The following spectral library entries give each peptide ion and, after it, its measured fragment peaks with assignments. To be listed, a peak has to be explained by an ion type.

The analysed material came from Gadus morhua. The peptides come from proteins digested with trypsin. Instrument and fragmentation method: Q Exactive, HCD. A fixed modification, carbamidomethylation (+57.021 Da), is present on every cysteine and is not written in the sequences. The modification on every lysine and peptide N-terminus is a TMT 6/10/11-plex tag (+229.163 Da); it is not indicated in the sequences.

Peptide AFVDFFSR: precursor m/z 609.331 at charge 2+
```
112.087:0.061 (imm R-NH3)
120.081:0.657 (imm F)
158.092:0.146 (y1-NH3)
175.119:0.382 (y1)
230.170:0.506 (tag ion)
235.108:0.062 (int. FS)
245.124:0.176 (y2-NH3)
262.151:0.071 (y2)
263.102:0.025 (int. DF)
267.149:0.060 (int. FF-CO)
273.212:0.149 (a1)
295.144:0.027 (int. FF)
301.207:0.227 (b1)
362.171:0.095 (int. FVD)
392.193:0.073 (y3-NH3)
409.219:0.049 (y3)
410.170:0.023 (int. DFF)
420.281:0.062 (a2)
448.276:0.223 (b2)
519.349:0.051 (a3)
538.278:0.045 (y4-H2O)
539.261:0.049 (y4-NH3)
547.344:0.139 (b3)
556.288:0.851 (y4)
600.324:0.055 (prec-H2O++)
634.377:0.383 (a4)
654.289:0.032 (y5-NH3)
662.372:1.000 (b4)
671.315:0.059 (y5)
770.383:0.051 (y6)
781.445:0.086 (a5)
809.440:0.324 (b5)
917.452:0.153 (y7)
928.513:0.044 (a6)
956.509:0.069 (b6)
```
Posterior probability: 99%

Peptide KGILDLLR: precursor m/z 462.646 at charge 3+
```
112.087:0.030 (imm R-NH3)
157.108:0.010 (y1-H2O)
158.092:0.072 (y1-NH3)
175.119:0.354 (y1)
199.180:0.023 (int. IL-CO)
201.123:0.011 (int. LD-CO)
227.175:0.011 (int. IL)
229.118:0.014 (int. LD)
230.170:0.199 (tag ion)
271.176:0.031 (y2-NH3)
288.202:0.020 (y2)
294.217:0.026 (b1++)
322.728:0.046 (b2++)
342.202:0.014 (int. ILD)
379.270:0.098 (b3++)
384.260:0.017 (y3-NH3)
399.223:0.012 (int. GILD)
401.287:0.299 (y3)
435.812:0.052 (b4++)
493.326:1.000 (b5++)
516.314:0.034 (y4)
549.868:0.176 (b6++)
606.412:0.032 (b7++)
629.400:0.053 (y5)
742.482:0.013 (y6)
799.503:0.068 (y7)
985.644:0.035 (b5)
```
Posterior probability: 99%

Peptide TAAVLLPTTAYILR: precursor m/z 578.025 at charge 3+
```
136.076:0.042 (imm Y)
158.092:0.014 (y1-NH3)
171.113:0.079 (int. AV)
175.119:0.124 (y1)
181.097:0.045 (int. PT-H2O)
199.108:0.041 (int. PT)
199.181:0.017 (int. LL-CO)
227.175:0.011 (int. LL)
230.170:0.119 (tag ion)
235.108:0.012 (int. AY)
249.160:0.016 (int. YI-CO)
271.176:0.038 (y2-NH3)
277.155:0.013 (int. YI)
282.145:0.046 (int. PTT-H2O)
288.203:0.027 (y2)
300.155:0.021 (int. PTT)
303.223:0.010 (a1)
331.218:0.043 (b1)
336.155:0.025 (int. TAY)
348.192:0.013 (int. AYI)
371.192:0.038 (int. PTTA)
374.260:0.015 (a2)
384.260:0.017 (y3-NH3)
401.287:0.028 (y3)
402.255:0.098 (b2)
445.297:0.041 (a3)
449.240:0.011 (int. TAYI)
473.292:0.536 (b3)
534.256:0.040 (int. PTTAY)
544.365:0.093 (a4)
564.351:0.089 (y4)
572.361:1.000 (b4)
635.388:0.076 (y5)
647.340:0.020 (int. PTTAYI)
657.449:0.049 (a5)
685.445:0.600 (b5)
718.424:0.010 (y6-H2O)
736.435:0.189 (y6)
770.534:0.011 (a6)
798.529:0.078 (b6)
837.483:0.180 (y7)
916.525:0.073 (y8-H2O)
934.536:0.488 (y8)
1047.619:0.018 (y9)
```
Posterior probability: 99%